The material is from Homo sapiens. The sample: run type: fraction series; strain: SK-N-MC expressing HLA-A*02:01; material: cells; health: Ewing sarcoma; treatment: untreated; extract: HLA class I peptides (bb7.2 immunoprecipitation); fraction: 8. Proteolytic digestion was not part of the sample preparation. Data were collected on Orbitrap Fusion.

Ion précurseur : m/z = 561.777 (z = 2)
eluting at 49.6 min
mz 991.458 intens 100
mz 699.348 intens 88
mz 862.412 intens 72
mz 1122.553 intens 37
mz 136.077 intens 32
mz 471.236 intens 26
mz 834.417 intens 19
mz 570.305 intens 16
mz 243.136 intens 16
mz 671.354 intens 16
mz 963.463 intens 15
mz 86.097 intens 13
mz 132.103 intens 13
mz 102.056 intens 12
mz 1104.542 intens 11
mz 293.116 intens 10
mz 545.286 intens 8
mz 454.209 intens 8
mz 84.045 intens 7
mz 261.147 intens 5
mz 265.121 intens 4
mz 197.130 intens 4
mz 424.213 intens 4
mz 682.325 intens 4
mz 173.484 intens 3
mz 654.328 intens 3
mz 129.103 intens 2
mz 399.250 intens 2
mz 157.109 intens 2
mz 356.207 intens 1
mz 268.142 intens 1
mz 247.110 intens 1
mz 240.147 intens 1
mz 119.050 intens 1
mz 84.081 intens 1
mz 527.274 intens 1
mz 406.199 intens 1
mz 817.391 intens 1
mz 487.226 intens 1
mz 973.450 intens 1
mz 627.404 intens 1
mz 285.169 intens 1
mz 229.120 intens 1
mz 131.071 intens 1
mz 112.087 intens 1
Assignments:
132.10,y1
261.15,y2
424.21,y3
285.17,b2
356.21,b3
471.24,b4
570.31,b5
699.35,b6
862.41,b7
991.46,b8
243.14,y2-H2O
406.20,y3-H2O
268.14,b2-NH3
454.21,b4-NH3
682.33,b6-NH3
973.45,b8-H2O
487.23,b8-H2O++
671.35,a6
834.42,a7
963.46,a8
1122.55,precursor
229.12,internal VE
265.12,internal EY-CO
293.12,internal EY
84.05,Imm-E-H2O
86.10,Imm-L/I
102.06,Imm-E
112.09,Imm-R-NH3
136.08,Imm-Y
Suggested sequence: RQADVEYEL
Certainty: very strong
Alternative assignments: none close
Mods: none; Elemental formula: C48H75N13O18; Calculated mass: 1121.5353 Da; Intensity explained: 92%; Bond coverage: 7 of 8; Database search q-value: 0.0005; Species: Homo sapiens; Measured neutral mass: 1121.539 Da; Residues whose order the peaks leave open: R1-Q2